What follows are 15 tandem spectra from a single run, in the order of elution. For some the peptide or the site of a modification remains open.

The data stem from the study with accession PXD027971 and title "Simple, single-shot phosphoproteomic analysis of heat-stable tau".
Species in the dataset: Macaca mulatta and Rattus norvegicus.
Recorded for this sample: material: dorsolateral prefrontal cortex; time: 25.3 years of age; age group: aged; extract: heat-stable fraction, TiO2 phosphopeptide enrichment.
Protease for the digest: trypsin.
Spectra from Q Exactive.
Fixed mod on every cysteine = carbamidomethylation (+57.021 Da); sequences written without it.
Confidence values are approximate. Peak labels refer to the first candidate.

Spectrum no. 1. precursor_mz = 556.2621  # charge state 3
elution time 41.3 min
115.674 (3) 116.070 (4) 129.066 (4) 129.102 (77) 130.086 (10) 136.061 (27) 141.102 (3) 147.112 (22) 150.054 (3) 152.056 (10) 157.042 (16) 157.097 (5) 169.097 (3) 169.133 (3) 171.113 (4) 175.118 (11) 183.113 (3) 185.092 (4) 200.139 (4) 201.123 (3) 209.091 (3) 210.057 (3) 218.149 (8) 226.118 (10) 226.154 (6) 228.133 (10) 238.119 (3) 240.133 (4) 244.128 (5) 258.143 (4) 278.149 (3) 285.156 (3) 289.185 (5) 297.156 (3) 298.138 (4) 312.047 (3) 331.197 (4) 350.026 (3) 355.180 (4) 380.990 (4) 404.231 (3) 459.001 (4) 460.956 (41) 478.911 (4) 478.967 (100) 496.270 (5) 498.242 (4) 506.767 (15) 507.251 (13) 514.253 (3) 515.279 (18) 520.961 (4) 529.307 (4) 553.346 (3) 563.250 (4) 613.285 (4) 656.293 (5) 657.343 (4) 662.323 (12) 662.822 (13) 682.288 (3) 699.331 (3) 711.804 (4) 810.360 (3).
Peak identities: 129.066 b2, 129.102 y1-H2O, 130.086 y1-NH3, 147.112 y1, 200.139 a3, 201.123 y2-NH3, 218.149 y2, 228.133 b3, 258.143 y5^2, 289.185 y3, 514.253 y10-H3PO4^2, 515.279 y5, 563.250 y10^2, 656.293 y12^2, 711.804 y13-NH3^2
Match: AGVQSVGEKES(ph)PEAAK
Reliability: 99%
Also possible: none
Modifications: phosphorylation on S11; Molecular formula: C66H112N19O29P; Monoisotopic mass: 1665.7611 Da; Neutral mass: 1665.764 Da

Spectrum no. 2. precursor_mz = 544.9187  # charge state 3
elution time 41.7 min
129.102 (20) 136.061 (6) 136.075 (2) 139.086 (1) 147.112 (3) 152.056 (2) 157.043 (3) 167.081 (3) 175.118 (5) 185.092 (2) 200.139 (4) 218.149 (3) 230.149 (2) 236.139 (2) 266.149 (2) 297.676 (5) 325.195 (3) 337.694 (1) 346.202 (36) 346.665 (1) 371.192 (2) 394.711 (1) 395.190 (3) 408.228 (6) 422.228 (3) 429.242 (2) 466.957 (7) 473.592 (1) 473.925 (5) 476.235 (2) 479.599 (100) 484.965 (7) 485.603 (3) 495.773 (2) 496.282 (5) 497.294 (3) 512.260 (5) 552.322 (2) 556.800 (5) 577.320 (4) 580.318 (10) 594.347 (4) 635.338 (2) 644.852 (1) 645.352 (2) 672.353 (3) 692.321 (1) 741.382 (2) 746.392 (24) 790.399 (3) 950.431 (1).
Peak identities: 175.118 y1, 297.676 y5-H3PO4^2, 325.195 b3, 346.202 y6-H3PO4^2, 346.665 y5^2, 395.190 y6^2, 422.228 b9-H3PO4^2, 497.294 y4-H3PO4, 512.260 p-H3PO4^3, 552.322 a6, 580.318 b6, 594.347 y5-H3PO4, 692.321 y5, 746.392 b8-H3PO4
Match: APRPSAPS(ph)PPPRS(ph)R
Reliability: 90%
Also possible: none
Modifications: phosphorylation on S8 and phosphorylation on S13; Molecular formula: C63H107N23O24P2; Monoisotopic mass: 1631.7335 Da; Protein: LysM and putative peptidoglycan-binding domain-containing protein 2 (LYSMD2, H9FSH5); Neutral mass: 1631.734 Da

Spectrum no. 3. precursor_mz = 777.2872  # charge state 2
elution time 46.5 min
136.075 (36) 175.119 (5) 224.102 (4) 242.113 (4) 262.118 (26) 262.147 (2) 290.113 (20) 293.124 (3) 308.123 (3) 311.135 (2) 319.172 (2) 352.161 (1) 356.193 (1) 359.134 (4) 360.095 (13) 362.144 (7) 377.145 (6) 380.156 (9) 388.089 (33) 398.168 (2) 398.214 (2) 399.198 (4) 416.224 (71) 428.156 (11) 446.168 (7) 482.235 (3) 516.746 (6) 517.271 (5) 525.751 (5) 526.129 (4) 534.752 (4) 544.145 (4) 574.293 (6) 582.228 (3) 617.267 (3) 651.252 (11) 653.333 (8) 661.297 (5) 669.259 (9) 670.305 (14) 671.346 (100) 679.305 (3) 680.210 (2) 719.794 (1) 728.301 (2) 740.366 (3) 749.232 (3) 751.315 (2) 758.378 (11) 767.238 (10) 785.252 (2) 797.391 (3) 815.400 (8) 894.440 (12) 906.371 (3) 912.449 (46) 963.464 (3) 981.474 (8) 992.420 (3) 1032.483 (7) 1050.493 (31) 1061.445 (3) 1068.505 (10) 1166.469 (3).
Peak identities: 136.075 immonium Y, 175.119 y1, 224.102 int PGS-H2O, 242.113 int PGS, 262.147 y2, 290.113 b3-H3PO4, 308.123 int GYS, 319.172 y3, 360.095 a3, 377.145 b4-H3PO4, 388.089 b3, 398.214 y4-H2O, 399.198 y4-NH3, 416.224 y4, 517.271 y5, 534.752 y12-H3PO4^2, 544.145 b5-H3PO4, 574.293 y6, 653.333 y7-H2O, 671.346 y7, 728.301 p-H3PO4^2, 740.366 y8-H2O, 758.378 y8, 785.252 b8-H3PO4, 797.391 y9-H2O, 815.400 y9, 894.440 y10-H2O, 912.449 y10, 981.474 y11-H3PO4, 1061.445 y11-H2O, 1068.505 y12-H3PO4
Match: S(ph)GYSS(ph)PGSPGTPGSR
Reliability: 98%
Also possible: none
Modifications: phosphorylation on S1 and phosphorylation on S5; Molecular formula: C57H90N18O29P2; Monoisotopic mass: 1552.5596 Da; Neutral mass: 1552.560 Da

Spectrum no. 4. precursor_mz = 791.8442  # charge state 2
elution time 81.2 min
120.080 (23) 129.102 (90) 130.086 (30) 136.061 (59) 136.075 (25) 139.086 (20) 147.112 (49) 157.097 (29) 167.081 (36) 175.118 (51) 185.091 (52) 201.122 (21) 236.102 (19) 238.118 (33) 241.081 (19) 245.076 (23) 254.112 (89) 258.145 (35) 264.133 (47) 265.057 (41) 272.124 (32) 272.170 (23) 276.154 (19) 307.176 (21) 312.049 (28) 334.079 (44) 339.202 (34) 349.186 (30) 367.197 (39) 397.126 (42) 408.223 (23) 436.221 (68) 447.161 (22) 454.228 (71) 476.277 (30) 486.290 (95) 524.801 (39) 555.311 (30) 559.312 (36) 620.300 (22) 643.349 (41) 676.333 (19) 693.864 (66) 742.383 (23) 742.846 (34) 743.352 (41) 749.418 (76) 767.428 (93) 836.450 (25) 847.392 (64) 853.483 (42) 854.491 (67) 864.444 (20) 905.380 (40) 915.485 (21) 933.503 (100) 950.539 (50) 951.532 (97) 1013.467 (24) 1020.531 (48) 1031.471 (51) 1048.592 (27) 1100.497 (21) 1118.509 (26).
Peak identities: 129.102 y1-H2O, 130.086 y1-NH3, 147.112 y1, 157.097 int PS-CO, 167.081 b2-H3PO4, 185.091 int PS, 201.122 int SL, 254.112 b3-H3PO4, 258.145 y2-H2O, 265.057 b2, 272.124 int SPS, 276.154 y2, 334.079 b3-H2O, 367.197 b4-H3PO4, 447.161 b4-H2O, 454.228 b5-H3PO4, 486.290 y4, 555.311 y5-H3PO4, 742.846 p-H3PO4^2, 743.352 p-H3PO4^2 isotope, 749.418 y7-H3PO4, 836.450 y8-H3PO4, 847.392 y7, 933.503 y9-H3PO4, 1013.467 y9-H2O, 1020.531 y10-H3PO4, 1031.471 y9, 1100.497 y10-H2O, 1118.509 y10
Match: S(ph)PSLSPSPPS(ph)PIEK
Reliability: 80%
Also possible: SPS(ph)LSPSPPS(ph)PIEK (prob. 15%)
Too few site-determining ions to place the modification firmly.
Neutral mass: 1581.674 Da

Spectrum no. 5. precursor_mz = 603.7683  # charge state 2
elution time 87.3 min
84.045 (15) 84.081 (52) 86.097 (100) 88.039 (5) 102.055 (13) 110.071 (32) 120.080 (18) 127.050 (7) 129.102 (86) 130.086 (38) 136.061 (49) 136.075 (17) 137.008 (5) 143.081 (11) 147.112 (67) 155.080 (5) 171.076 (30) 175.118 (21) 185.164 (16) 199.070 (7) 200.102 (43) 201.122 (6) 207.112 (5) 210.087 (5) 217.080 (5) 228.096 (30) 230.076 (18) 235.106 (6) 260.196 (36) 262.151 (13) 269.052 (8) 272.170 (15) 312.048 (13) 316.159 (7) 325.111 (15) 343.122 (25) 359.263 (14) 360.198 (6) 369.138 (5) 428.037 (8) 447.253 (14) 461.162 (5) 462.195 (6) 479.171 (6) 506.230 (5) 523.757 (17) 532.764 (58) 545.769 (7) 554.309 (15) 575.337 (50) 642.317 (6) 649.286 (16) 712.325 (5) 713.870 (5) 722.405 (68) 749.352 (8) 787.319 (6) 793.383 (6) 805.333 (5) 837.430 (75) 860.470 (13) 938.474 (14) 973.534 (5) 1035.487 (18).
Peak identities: 84.045 immonium E-H2O, 84.081 immonium K-NH3, 86.097 immonium L/I, 88.039 immonium D, 102.055 immonium E, 120.080 immonium F, 129.102 y1-H2O, 130.086 y1-NH3, 147.112 y1, 171.076 b2-H3PO4, 260.196 y2, 269.052 b2, 359.263 y3, 479.171 int DFSE, 575.337 y5, 722.405 y6, 837.430 y7, 938.474 y8
Match: TS(ph)TDFSEVIK
Reliability: 85%
Also possible: T(ph)STDFSEVIK (prob. 15%)
Too few site-determining ions to place the modification firmly.
Modifications: phosphorylation on S2; Molecular formula: C49H80N11O22P; Monoisotopic mass: 1205.5217 Da; Neutral mass: 1205.522 Da

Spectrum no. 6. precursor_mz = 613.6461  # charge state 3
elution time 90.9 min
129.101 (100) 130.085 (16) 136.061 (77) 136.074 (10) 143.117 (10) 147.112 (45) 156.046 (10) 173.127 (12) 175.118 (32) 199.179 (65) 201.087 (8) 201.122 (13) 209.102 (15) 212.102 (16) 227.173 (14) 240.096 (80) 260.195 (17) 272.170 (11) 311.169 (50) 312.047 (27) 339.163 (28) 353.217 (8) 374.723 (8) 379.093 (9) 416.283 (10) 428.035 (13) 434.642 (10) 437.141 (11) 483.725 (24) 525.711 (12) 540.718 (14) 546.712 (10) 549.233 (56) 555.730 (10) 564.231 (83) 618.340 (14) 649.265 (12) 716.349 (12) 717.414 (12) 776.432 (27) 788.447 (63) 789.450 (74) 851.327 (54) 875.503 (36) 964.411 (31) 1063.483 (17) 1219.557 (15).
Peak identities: 175.118 y1, 199.179 a2, 227.173 b2, 649.265 y5, 776.432 b8, 851.327 y7, 875.503 b9, 964.411 y8, 1063.483 y9, 1219.557 y11
Match: LLAQGHGVVLSDNMNDR
Reliability: 90%
Also possible: none
Modifications: none; Molecular formula: C76H127N25O26S; Monoisotopic mass: 1837.9105 Da; Neutral mass: 1837.916 Da

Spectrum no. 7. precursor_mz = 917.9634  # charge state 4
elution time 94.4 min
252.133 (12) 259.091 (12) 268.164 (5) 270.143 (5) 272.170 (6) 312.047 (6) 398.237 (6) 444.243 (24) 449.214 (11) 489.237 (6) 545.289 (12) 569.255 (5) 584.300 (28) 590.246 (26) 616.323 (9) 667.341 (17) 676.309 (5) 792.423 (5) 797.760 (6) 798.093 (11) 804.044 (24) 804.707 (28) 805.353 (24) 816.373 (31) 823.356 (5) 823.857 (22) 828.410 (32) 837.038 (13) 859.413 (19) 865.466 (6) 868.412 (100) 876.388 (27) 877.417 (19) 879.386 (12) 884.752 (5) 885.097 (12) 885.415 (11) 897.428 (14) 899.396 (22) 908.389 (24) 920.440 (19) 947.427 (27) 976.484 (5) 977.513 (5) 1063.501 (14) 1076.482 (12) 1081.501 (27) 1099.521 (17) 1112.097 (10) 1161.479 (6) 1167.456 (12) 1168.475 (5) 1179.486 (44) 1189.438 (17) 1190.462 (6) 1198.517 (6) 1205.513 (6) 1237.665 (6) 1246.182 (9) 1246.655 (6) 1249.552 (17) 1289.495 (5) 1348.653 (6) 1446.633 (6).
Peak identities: 252.133 b3-H2O, 268.164 int PAV, 270.143 b3, 398.237 b4, 444.243 y4, 449.214 y9-H3PO4^2, 545.289 y5, 584.300 b6, 590.246 y11^2, 616.323 y6, 797.760 b24^3, 798.093 b24^3 isotope, 828.410 y8, 865.466 b9, 897.428 y9-H3PO4, 977.513 b19^2, 1081.501 y11-H3PO4, 1112.097 b22^2, 1161.479 y11-H2O, 1179.486 y11, 1348.653 y14-H3PO4, 1446.633 y14
Match: TPAKADPALLNNHSNLKPAPTAPAVPSS(ph)PDATPEAK
Reliability: 90%
Also possible: none
Modifications: phosphorylation on S28; Molecular formula: C157H255N44O55P; Monoisotopic mass: 3667.8247 Da; Protein: BM88 antigen (EGK_05829, A0A8J8Y4J7); Neutral mass: 3667.824 Da

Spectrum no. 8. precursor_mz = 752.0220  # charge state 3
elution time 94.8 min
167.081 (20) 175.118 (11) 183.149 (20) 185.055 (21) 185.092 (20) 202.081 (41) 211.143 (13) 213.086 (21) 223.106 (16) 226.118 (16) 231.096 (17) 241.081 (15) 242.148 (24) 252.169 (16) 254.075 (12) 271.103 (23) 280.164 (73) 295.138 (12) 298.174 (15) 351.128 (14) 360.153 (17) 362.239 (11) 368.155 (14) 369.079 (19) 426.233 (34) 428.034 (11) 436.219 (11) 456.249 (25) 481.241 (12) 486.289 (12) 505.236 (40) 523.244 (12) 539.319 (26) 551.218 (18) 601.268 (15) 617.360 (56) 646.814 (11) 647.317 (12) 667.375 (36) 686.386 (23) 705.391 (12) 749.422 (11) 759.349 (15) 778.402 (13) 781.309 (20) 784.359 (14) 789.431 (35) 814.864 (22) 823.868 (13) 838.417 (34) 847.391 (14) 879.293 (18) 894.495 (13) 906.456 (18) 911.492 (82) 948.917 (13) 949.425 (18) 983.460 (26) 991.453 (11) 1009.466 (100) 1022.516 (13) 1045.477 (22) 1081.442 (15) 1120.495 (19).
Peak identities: 167.081 int PS-H2O, 183.149 int PL-CO, 185.055 b2-NH3, 185.092 int PS, 202.081 b2, 211.143 int PL, 226.118 int QP, 242.148 int IQ, 271.103 b3-H3PO4, 280.164 int LPS-H2O, 298.174 int LPS, 362.239 y3, 368.155 b4-H3PO4, 369.079 b3, 426.233 int PSIQ, 456.249 y9-H3PO4^2, 481.241 b5-H3PO4, 505.236 y9^2, 539.319 int PSIQL, 617.360 y6, 667.375 int PSIQLQ, 686.386 y7-H3PO4, 778.402 b8-H3PO4, 784.359 y7, 789.431 y15-H3PO4^2, 838.417 y15^2, 894.495 y17-H3PO4^2, 906.456 b9-H3PO4, 911.492 y9-H3PO4, 991.453 y9-H2O, 1009.466 y9, 1045.477 b19-H2O^2, 1120.495 y10-NH3
Match: SNS(ph)PLPSIQLQPQS(ph)PSASKK
Reliability: 98%
Also possible: none
Modifications: phosphorylation on S3 and phosphorylation on S14; Molecular formula: C90H154N26O37P2; Monoisotopic mass: 2253.0443 Da; Neutral mass: 2253.044 Da

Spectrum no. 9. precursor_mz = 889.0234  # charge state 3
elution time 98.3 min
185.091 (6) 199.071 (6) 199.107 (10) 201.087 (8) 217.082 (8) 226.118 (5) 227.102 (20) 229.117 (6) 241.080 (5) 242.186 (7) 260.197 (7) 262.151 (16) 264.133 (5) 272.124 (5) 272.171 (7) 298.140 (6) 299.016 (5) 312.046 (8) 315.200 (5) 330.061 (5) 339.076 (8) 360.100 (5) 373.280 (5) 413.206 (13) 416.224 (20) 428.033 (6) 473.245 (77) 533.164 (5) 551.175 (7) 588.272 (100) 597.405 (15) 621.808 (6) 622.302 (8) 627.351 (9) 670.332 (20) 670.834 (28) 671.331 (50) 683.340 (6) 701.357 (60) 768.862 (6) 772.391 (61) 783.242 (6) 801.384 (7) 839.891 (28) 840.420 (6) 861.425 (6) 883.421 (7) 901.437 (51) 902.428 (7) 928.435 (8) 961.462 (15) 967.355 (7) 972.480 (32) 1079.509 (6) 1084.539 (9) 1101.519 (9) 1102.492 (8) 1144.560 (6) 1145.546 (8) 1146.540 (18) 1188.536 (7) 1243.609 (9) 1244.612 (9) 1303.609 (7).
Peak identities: 185.091 int SP, 199.071 int SE-H2O, 201.087 int EA, 217.082 int SE, 229.117 int LD, 262.151 y2, 272.124 int SPS, 416.224 y4, 473.245 y5, 533.164 b5-H2O, 551.175 b5, 588.272 y6, 683.340 y7-H2O, 701.357 y7, 772.391 y8, 883.421 y9-H2O, 901.437 y9, 967.355 b9-H2O, 972.480 y10, 1101.519 y11, 1188.536 y12
Match: SSCSEYSPSPS(ph)LDSEAEALDGGPSR
Reliability: 35%
Also possible: SSCSEYS(ph)PSPSLDSEAEALDGGPSR (prob. 25%); SSCSEYSPSPSLDS(ph)EAEALDGGPSR (prob. 15%); SSCSEYSPS(ph)PSLDSEAEALDGGPSR (prob. 10%)
Too few site-determining ions to place the modification firmly.
Neutral mass: 2664.048 Da

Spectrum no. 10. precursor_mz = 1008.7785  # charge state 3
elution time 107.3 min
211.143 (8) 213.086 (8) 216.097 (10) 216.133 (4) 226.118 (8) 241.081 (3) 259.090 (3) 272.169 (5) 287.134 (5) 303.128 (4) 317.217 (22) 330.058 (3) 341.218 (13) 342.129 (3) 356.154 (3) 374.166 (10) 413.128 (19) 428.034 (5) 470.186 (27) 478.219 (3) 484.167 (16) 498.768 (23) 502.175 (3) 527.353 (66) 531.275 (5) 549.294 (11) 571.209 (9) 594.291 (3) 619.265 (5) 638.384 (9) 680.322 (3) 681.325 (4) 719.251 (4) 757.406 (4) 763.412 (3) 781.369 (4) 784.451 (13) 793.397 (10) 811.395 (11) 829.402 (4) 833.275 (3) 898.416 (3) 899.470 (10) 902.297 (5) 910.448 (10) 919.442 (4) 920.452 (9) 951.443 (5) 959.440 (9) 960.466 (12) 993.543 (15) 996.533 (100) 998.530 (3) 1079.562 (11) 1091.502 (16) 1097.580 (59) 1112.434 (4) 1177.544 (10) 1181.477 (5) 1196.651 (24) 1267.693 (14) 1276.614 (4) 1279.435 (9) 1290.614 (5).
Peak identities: 211.143 int PL, 213.086 int PD, 216.097 int SQ, 226.118 int QP, 241.081 b2-H2O, 259.090 b2, 287.134 int SQA, 303.128 int SSQ, 317.217 y3, 342.129 int PDE, 374.166 int ASSQ, 413.128 b4-H2O, 470.186 int PDEQ, 484.167 b5-H2O, 498.768 y9^2, 502.175 b5, 527.353 y5, 549.294 y10^2, 638.384 y6-NH3, 680.322 int PDEQPI, 784.451 y7, 833.275 b8, 899.470 y8, 902.297 b9-H3PO4, 996.533 y9, 1079.562 y10-H2O, 1097.580 y10, 1112.434 b11-H3PO4, 1196.651 y11, 1267.693 y12, 1279.435 b12-H2O
Match: EEGDASEDS(ph)PLSSASSQAVTPDEQPILGK
Reliability: 75%
Also possible: none
Neutral mass: 3023.314 Da

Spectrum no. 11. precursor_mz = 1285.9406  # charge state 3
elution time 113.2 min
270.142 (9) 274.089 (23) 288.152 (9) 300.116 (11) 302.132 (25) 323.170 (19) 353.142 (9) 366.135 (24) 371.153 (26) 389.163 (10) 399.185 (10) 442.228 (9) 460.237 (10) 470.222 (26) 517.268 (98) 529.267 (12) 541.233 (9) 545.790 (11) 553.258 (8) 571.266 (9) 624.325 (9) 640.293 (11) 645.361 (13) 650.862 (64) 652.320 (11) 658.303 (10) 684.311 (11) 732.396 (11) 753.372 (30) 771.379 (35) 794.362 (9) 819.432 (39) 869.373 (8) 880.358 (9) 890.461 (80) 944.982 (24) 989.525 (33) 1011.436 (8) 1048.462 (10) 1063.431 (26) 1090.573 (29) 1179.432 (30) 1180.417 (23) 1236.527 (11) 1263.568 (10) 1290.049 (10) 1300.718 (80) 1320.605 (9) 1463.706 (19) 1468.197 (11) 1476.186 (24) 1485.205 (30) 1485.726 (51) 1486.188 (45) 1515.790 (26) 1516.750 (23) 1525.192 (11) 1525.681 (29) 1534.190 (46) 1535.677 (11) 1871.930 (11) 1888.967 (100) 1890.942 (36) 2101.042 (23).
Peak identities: 270.142 int SVT-H2O, 288.152 int SVT, 302.132 b3, 371.153 b4-H2O, 389.163 b4, 470.222 b5-H2O, 517.268 y5, 541.233 int PSQNN, 545.790 y11^2, 571.266 b6-H2O, 645.361 y6, 650.862 y13^2, 658.303 b7-H2O, 732.396 y7, 771.379 b8-H2O, 819.432 y8, 890.461 y9, 944.982 y18^2, 989.525 y10, 1090.573 y11, 1300.718 y13, 1485.205 y29-H3PO4^2, 1515.790 y15, 1525.192 y29-H2O^2, 1525.681 y29-NH3^2, 1534.190 y29^2, 1871.930 y18-NH3, 1888.967 y18, 2101.042 y20
Match: TAESVTSLPSQNNGTTS(ph)PDPFESQPLTVASSKPSSAR
Reliability: 65%
Also possible: TAESVTSLPS(ph)QNNGTTSPDPFESQPLTVASSKPSSAR (prob. 5%); TAESVTSLPSQNNGT(ph)TSPDPFESQPLTVASSKPSSAR (prob. 5%); TAESVTSLPSQNNGTT(ph)SPDPFESQPLTVASSKPSSAR (prob. 5%)
Too few site-determining ions to place the modification firmly.
Neutral mass: 3854.800 Da

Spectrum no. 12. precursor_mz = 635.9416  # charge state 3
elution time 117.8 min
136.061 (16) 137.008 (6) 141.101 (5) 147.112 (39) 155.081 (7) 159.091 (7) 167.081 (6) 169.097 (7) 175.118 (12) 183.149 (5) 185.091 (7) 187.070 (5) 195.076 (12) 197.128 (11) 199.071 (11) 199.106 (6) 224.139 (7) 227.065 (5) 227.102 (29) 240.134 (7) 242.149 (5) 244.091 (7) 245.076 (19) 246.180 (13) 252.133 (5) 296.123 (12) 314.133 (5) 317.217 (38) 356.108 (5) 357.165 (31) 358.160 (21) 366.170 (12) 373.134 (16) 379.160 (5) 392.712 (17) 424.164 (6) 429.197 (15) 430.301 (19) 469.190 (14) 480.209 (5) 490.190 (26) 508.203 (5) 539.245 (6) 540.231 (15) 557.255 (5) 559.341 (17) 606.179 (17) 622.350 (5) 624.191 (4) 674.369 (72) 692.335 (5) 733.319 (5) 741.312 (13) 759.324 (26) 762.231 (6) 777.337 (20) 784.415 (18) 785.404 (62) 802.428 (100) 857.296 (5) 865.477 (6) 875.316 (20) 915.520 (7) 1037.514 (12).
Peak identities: 147.112 y1, 199.106 int PE-CO, 227.065 int DE-H2O, 227.102 int PE, 242.149 int IQ, 244.091 int QD, 245.076 int DE, 246.180 y2, 296.123 int PES-H2O, 314.133 int PES, 317.217 y3, 358.160 int DEI, 373.134 int QDE, 392.712 y7-H2O^2, 429.197 int DEIA, 430.301 y4, 559.341 y5, 606.179 b5-H2O, 624.191 b5, 674.369 y6, 784.415 y7-H2O, 785.404 y7-NH3, 802.428 y7, 915.520 y8
Match: ETS(ph)PESS(ph)LIQDEIAVK
Reliability: 40%
Also possible: ETS(ph)PES(ph)SLIQDEIAVK (prob. 25%); ET(ph)S(ph)PESSLIQDEIAVK (prob. 20%); ET(ph)SPESS(ph)LIQDEIAVK (prob. 5%)
Too few site-determining ions to place the modification firmly.
Neutral mass: 1904.803 Da

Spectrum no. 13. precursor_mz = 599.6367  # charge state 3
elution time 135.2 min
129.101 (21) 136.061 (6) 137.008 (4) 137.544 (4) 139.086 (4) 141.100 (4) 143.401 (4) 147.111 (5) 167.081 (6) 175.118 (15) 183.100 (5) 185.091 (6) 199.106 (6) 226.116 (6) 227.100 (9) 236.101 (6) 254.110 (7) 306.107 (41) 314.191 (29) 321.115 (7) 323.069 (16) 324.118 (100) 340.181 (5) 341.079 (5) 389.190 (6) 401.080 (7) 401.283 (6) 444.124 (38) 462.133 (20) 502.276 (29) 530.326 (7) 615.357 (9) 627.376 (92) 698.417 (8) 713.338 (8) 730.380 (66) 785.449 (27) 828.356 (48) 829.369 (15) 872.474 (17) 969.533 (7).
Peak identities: 167.081 int PS-H2O, 175.118 y1, 185.091 int PS, 199.106 int PE-CO, 227.100 int PE, 314.191 y5^2, 389.190 b3-H3PO4, 401.283 y3, 502.276 b4-H3PO4, 530.326 y4, 615.357 b5-H3PO4, 627.376 y5, 698.417 y6, 713.338 b5, 730.380 b6-H3PO4, 785.449 y7, 828.356 b6, 872.474 y8, 969.533 y9
Match: RYS(ph)LIDPSSAPELLR
Reliability: 99%
Also possible: none
Modifications: phosphorylation on S3; Molecular formula: C76H126N21O27P; Monoisotopic mass: 1795.8870 Da; Neutral mass: 1795.888 Da

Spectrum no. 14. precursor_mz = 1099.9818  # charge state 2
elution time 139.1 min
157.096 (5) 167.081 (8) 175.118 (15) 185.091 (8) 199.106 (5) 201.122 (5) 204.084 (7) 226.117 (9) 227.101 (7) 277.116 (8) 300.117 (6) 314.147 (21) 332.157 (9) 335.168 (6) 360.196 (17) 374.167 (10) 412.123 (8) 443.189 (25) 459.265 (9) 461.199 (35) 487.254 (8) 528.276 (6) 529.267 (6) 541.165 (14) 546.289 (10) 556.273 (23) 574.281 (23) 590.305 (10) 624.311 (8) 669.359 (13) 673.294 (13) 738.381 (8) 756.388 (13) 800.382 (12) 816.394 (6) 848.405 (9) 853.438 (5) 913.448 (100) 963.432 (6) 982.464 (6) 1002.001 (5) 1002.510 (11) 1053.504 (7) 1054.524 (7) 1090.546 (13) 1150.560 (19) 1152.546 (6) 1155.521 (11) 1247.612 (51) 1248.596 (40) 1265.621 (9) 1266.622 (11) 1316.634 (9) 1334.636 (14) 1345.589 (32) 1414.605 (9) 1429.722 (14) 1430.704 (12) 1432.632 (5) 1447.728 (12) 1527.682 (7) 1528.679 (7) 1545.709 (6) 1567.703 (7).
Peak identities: 157.096 int VG, 167.081 b2-H3PO4, 175.118 y1, 185.091 int SP, 199.106 int PE-CO, 201.122 int IS, 227.101 int PE, 277.116 int FE, 314.147 b3-H3PO4, 360.196 y3, 374.167 int PFE, 412.123 b3, 443.189 b4-H3PO4, 459.265 y4, 487.254 int PFEI, 541.165 b4, 556.273 b5-H3PO4, 590.305 y5, 624.311 y12-H3PO4^2, 669.359 b6-H3PO4, 673.294 y12^2, 756.388 b7-H3PO4, 816.394 y7, 853.438 b8-H3PO4, 913.448 y8, 982.464 y9-H3PO4, 1053.504 y10-H3PO4, 1150.560 y11-H3PO4, 1247.612 y12-H3PO4, 1334.636 y13-H3PO4, 1345.589 y12, 1414.605 y13-H2O, 1432.632 y13, 1447.728 y14-H3PO4, 1527.682 y14-H2O, 1528.679 y14-NH3, 1545.709 y14
Match: S(ph)PFEIISPPAS(ph)PPEMVGQR
Reliability: 90%
Also possible: SPFEIIS(ph)PPAS(ph)PPEMVGQR (prob. 5%)
Too few site-determining ions to place the modification firmly.
Modifications: phosphorylation on S1 and phosphorylation on S11; Molecular formula: C91H145N23O34P2S; Monoisotopic mass: 2197.9520 Da; Neutral mass: 2197.949 Da

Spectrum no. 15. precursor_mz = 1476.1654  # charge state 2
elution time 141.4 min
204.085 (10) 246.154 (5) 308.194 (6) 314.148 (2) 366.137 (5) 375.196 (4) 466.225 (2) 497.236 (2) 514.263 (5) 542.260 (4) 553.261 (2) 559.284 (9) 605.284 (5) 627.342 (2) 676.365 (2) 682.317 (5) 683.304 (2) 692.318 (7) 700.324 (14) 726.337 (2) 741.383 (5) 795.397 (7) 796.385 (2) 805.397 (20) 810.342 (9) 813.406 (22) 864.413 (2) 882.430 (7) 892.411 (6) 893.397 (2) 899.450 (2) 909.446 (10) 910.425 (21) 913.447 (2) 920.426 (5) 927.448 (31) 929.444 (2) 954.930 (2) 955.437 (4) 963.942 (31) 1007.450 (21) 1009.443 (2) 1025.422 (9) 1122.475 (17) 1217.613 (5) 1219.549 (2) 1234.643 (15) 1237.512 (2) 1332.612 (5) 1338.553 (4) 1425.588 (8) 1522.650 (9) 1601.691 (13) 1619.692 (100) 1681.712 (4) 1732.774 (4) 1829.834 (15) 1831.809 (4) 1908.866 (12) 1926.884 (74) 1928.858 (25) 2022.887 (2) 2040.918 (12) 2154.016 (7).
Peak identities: 246.154 y2, 308.194 int PPL, 375.196 y3, 466.225 b5-H3PO4, 553.261 b6-H3PO4, 559.284 int PSFLN, 605.284 y5, 692.318 y6, 700.324 b7-H3PO4, 805.397 y7, 810.342 y15^2, 813.406 b8-H3PO4, 920.426 y8, 927.448 b9-H3PO4, 954.930 y18-H2O^2, 955.437 y18-NH3^2, 963.942 y18^2, 1007.450 y9, 1025.422 b9, 1122.475 b10, 1234.643 b12-H3PO4, 1237.512 y11, 1332.612 b12, 1338.553 y12, 1425.588 y13, 1522.650 y14, 1601.691 y15-H2O, 1619.692 y15, 1732.774 y16, 1829.834 b17, 1908.866 y18-H2O, 1926.884 y18, 2022.887 y19-H2O, 2040.918 y19, 2154.016 y20
Match: GELS(ph)PSFLNPPLPPSTDDSDLSTEEAR
Reliability: 85%
Also possible: GELSPS(ph)FLNPPLPPSTDDSDLSTEEAR (prob. 10%)
Too few site-determining ions to place the modification firmly.
Modifications: phosphorylation on S4; Molecular formula: C123H192N31O51P; Monoisotopic mass: 2950.3121 Da; Neutral mass: 2950.316 Da